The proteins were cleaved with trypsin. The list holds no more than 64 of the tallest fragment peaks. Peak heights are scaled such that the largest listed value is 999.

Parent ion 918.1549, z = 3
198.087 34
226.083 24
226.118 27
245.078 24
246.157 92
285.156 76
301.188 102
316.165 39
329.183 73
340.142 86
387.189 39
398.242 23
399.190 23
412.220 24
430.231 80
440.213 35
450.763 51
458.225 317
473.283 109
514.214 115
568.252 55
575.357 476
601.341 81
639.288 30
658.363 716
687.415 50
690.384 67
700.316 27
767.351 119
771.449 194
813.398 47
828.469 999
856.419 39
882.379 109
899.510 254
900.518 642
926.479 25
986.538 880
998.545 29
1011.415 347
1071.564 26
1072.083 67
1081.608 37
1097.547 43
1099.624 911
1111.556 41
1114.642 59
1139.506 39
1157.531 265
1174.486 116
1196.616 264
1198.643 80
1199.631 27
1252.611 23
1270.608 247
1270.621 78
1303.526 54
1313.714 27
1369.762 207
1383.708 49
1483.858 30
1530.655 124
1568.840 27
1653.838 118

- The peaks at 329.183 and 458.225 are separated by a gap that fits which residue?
  The residue matching the gap of 129.042 is glutamate (E), residue mass 129.043.

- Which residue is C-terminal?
  R, arginine.

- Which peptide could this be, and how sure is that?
  ASGLEPSDVDSVILGNVLSAGLGQNIAR [near certain, 99%]

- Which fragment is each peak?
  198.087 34 b3-H2O
226.083 24 ?
226.118 27 ?
245.078 24 ?
246.157 92 y2
285.156 76 int. LGN
301.188 102 a4
316.165 39 ?
329.183 73 b4
340.142 86 ?
387.189 39 int. SGLE
398.242 23 int. ILGN
399.190 23 int. PSDV
412.220 24 ?
430.231 80 a5
440.213 35 b5-H2O
450.763 51 ?
458.225 317 b5
473.283 109 y4
514.214 115 int. PSDVD
568.252 55 ?
575.357 476 ?
601.341 81 y5
639.288 30 ?
658.363 716 y6
687.415 50 ?
690.384 67 ?
700.316 27 ?
767.351 119 ?
771.449 194 y7
813.398 47 ?
828.469 999 y8
856.419 39 ?
882.379 109 ?
899.510 254 y9
900.518 642 ?
926.479 25 ?
986.538 880 y10
998.545 29 ?
1011.415 347 ?
1071.564 26 ?
1072.083 67 ?
1081.608 37 y11-H2O
1097.547 43 ?
1099.624 911 y11
1111.556 41 ?
1114.642 59 ?
1139.506 39 ?
1157.531 265 b12
1174.486 116 ?
1196.616 264 ?
1198.643 80 ?
1199.631 27 ?
1252.611 23 b13-H2O
1270.608 247 ?
1270.621 78 b13
1303.526 54 ?
1313.714 27 ?
1369.762 207 y14
1383.708 49 b14
1483.858 30 ?
1530.655 124 ?
1568.840 27 ?
1653.838 118 b17